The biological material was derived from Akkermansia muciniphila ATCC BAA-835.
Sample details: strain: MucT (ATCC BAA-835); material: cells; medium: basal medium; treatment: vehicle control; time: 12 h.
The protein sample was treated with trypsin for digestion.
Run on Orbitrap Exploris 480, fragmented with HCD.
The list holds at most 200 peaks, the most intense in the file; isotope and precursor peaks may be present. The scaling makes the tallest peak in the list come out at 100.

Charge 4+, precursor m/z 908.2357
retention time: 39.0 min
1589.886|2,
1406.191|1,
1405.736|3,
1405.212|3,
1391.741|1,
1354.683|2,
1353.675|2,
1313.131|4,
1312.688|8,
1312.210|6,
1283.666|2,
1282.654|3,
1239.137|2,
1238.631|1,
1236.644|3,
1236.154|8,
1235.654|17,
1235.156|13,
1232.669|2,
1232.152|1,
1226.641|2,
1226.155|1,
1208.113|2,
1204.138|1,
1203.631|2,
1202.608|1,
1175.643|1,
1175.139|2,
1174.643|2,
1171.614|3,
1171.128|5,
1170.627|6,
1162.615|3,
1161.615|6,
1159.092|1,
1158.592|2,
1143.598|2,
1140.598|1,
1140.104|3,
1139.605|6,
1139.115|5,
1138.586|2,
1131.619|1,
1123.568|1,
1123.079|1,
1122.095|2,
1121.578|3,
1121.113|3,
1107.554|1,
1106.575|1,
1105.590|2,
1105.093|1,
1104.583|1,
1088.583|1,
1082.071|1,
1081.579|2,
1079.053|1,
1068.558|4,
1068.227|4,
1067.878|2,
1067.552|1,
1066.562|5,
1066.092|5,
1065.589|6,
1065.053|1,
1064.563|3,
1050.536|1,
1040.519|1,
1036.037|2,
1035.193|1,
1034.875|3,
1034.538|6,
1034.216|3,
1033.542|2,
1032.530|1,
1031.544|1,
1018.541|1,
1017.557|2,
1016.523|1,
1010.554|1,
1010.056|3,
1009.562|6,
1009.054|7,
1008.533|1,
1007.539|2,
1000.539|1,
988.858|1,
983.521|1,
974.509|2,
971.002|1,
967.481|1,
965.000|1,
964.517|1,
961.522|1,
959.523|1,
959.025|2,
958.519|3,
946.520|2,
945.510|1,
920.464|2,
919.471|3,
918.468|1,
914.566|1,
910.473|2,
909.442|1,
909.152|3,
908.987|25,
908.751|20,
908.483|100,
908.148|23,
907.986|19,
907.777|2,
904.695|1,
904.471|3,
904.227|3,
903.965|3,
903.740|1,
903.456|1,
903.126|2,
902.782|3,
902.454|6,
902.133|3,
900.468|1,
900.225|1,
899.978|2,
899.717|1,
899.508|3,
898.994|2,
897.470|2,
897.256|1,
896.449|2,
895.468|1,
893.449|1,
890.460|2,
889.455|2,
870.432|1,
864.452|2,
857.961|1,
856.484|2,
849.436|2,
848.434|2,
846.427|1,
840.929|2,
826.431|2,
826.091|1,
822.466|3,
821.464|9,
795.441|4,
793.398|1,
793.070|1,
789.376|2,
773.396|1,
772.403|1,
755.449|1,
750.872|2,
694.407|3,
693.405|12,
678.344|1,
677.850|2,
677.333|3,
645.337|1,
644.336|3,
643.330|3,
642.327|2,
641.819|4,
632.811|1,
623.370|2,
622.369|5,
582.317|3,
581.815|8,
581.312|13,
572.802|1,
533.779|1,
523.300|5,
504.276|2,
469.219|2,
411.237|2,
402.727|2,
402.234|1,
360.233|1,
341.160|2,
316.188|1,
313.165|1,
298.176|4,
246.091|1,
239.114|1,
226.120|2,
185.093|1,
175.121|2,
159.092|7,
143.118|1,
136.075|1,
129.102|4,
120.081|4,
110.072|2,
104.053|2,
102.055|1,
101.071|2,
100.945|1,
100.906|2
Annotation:
- 101.071: Imm-Q
- 102.055: Imm-E
- 110.072: Imm-H
- 120.081: Imm-F
- 129.102: y1-H2O+
- 136.075: Imm-Y
- 159.092: Imm-W
- 185.093: b2-H2O+
- 239.114: internal TH
- 298.176: b3-H2O+
- 316.188: b3+
- 341.160: internal PGW
- 360.233: y3+
- 402.727: y7-NH3++
- 411.237: y7++
- 469.219: internal PGWQ
- 504.276: y8++
- 523.300: y4+
- 533.779: b10++
- 572.802: y10-NH3++
- 581.312: y10++
- 581.815: y10++ M+1
- 582.317: y10++ M+2
- 622.369: y5+
- 623.370: y5+ M+1
- 632.811: b12-H2O++
- 641.819: b12++
- 677.333: b13++
- 693.405: y6+
- 694.407: y6+ M+1
- 750.872: b14++
- 795.441: b7+
- 821.464: y7+
- 822.466: y7+ M+1
- 893.449: b8-NH3+
- 898.994: y16-H2O++
- 899.508: y16-NH3++
- 903.740: precursor-H2O++++
- 903.965: precursor-NH3++++
- 910.473: b8+
- 958.519: y17++
- 959.025: y17++ M+1
- 959.523: y17++ M+2
- 967.481: b9+
- 1000.539: y18-NH3++
- 1007.539: y8+
- 1009.054: y18++
- 1009.562: y18++ M+1
- 1010.056: y18++ M+2
- 1010.554: y18++ M+3
- 1034.216: y28+++
- 1064.563: y9+
- 1065.589: y19++
- 1066.092: y19++ M+1
- 1066.562: b10+
- 1105.590: y30+++
- 1121.113: b21++
- 1139.115: y20++
- 1161.615: y10+
- 1162.615: y10+ M+1
- 1170.627: b22++
- 1171.128: b22++ M+1
- 1174.643: y21++
- 1175.139: y21++ M+1
- 1175.643: y21++ M+2
- 1226.155: b23-H2O++
- 1226.641: b23-NH3++
- 1232.152: y22++
- 1235.156: b23++
- 1235.654: b23++ M+1
- 1236.154: b23++ M+2
- 1282.654: b12+
- 1283.666: b12+ M+1
- 1312.210: b25++
- 1353.675: b13+
- 1354.683: b13+ M+1
- 1405.212: b26++
First choice: TTLITHQDGVTDAFLTTGRVLVEPGWQAVYGRK - 99%
Mods: none | Intensity explained: 40% | Cleavages seen: 22 of 32 | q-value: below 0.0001 | Source protein: DNA topoisomerase (Amuc_0898, B2UQJ6) | Precursor neutral mass: 3628.914 Da | Stretches of unproven order: T1-L3, I4-T5, H6-Q7, T17-L21, G31-K33